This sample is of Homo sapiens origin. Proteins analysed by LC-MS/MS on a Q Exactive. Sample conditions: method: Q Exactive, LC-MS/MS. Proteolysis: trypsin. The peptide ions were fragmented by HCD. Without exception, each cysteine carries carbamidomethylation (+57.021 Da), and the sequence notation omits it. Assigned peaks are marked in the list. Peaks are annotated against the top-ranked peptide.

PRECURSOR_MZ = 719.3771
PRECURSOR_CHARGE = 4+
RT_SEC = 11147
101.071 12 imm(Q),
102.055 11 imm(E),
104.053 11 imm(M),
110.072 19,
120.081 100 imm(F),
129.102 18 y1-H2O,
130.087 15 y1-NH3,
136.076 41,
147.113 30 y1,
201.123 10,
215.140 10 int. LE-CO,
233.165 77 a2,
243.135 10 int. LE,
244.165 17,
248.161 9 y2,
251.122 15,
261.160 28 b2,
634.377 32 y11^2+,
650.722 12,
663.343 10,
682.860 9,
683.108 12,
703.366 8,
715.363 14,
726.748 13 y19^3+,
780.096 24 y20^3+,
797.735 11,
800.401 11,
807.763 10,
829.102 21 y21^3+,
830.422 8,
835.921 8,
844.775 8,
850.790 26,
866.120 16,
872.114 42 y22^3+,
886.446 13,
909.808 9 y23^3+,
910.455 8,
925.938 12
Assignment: FLEM(+15.99)CNDLLARVEPPLRSVLEQTK, probability 90%
Modified residues: oxidation on M4 | Calculated mass: 2873.4779 Da | Precursor error: +0.5 ppm | Observed mass: 2873.479 Da